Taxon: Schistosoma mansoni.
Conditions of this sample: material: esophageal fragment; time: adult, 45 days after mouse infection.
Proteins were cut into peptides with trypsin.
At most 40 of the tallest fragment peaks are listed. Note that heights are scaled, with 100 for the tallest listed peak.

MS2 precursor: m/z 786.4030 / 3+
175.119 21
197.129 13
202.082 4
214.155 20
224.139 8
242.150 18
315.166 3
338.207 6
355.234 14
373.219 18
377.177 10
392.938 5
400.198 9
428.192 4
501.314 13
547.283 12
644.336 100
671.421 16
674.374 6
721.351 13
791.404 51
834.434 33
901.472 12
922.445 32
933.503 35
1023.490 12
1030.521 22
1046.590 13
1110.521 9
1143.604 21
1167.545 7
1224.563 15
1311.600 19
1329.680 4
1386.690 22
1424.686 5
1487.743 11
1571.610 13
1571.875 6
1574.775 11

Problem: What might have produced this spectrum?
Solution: {"KDLYSNIVLSGGSTMFPGISDR": "90%"}

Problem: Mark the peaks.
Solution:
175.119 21 y1
197.129 13 ?
202.082 4 int. SN
214.155 20 ?
224.139 8 ?
242.150 18 ?
315.166 3 int. SNI
338.207 6 ?
355.234 14 ?
373.219 18 ?
377.177 10 y3
392.938 5 ?
400.198 9 ?
428.192 4 ?
501.314 13 ?
547.283 12 y5
644.336 100 y6
671.421 16 ?
674.374 6 ?
721.351 13 b6
791.404 51 y7
834.434 33 b7
901.472 12 ?
922.445 32 y8
933.503 35 b8
1023.490 12 y9
1030.521 22 ?
1046.590 13 b9
1110.521 9 y10
1143.604 21 ?
1167.545 7 y11
1224.563 15 y12
1311.600 19 y13
1329.680 4 ?
1386.690 22 ?
1424.686 5 y14
1487.743 11 ?
1571.610 13 ?
1571.875 6 ?
1574.775 11 ?

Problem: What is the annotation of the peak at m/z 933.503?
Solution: m/z 933.503 represents b8, namely the first 8 residues (KDLYSNIV), charge 1+.